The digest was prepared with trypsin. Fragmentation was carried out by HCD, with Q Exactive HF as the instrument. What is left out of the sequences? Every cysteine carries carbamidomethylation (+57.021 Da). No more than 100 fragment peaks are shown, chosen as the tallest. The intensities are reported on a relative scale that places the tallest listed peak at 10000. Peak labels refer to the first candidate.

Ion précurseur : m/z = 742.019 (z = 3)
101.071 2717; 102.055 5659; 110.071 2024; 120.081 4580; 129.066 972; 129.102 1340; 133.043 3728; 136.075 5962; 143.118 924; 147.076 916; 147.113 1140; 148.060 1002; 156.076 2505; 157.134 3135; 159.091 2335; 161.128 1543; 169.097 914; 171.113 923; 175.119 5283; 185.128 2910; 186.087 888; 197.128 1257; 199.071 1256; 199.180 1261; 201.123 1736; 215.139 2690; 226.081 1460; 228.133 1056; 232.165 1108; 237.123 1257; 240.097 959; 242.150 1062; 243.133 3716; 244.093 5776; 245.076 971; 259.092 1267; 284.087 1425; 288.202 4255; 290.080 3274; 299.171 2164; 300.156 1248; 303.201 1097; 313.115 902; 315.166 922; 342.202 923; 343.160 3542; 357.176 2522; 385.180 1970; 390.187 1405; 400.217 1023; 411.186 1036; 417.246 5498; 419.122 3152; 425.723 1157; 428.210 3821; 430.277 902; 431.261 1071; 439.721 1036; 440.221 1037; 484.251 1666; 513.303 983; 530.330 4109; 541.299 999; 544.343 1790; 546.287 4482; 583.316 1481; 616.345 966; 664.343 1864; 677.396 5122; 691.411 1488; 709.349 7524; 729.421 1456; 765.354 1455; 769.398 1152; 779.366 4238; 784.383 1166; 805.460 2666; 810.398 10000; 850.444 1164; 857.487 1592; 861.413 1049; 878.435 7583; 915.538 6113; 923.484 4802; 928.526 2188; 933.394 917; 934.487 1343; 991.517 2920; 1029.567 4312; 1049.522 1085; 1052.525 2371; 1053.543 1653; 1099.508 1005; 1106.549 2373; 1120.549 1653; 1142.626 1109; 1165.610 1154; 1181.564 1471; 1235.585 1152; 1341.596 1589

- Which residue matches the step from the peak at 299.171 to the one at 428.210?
  Observed difference: 129.039. Matching residue: glutamate (E). Residue mass: 129.043.

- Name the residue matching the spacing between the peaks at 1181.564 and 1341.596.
  Gap of 160.032 observed, consistent with residue mass 160.031 for cysteine (C) with carbamidomethylation.

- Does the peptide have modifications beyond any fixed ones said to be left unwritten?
  No, none to report.

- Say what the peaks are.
  102.055: imm(E)
133.043: imm(C(cam))
136.075: imm(Y)
157.134: a(2)
175.119: y(1)
185.128: b(2)
228.133: internal AGV
244.093: internal DAG
288.202: y(2)
299.171: b(3)
300.156: internal IDA
343.160: internal DAGV
357.176: internal LNE
400.217: y(3)-17
411.186: b(4)-17
417.246: y(3)
419.122: internal CEE
428.210: b(4)
513.303: a(5)
541.299: b(5)
546.287: y(4)
709.349: y(5)
784.383: b(8)
810.398: y(6)
923.484: y(7)
1052.525: y(8)
1181.564: y(9)
1341.596: y(10)

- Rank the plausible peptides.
  ALNEIDAGVCEELTYEEIR
Certainty: 99%

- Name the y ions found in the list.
  y1, y2, y3, y4, y5, y6, y7, y8, y9 and y10.

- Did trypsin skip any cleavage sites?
  No site was missed.

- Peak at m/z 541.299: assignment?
  m/z 541.299, ion b(5), the first 5 residues (ALNEI), charge 1+.

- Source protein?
  6-phosphofructo-2-kinase/fructose-2,6-bisphosphatase 3 (PFKFB3, Q16875), residues 320 to 338.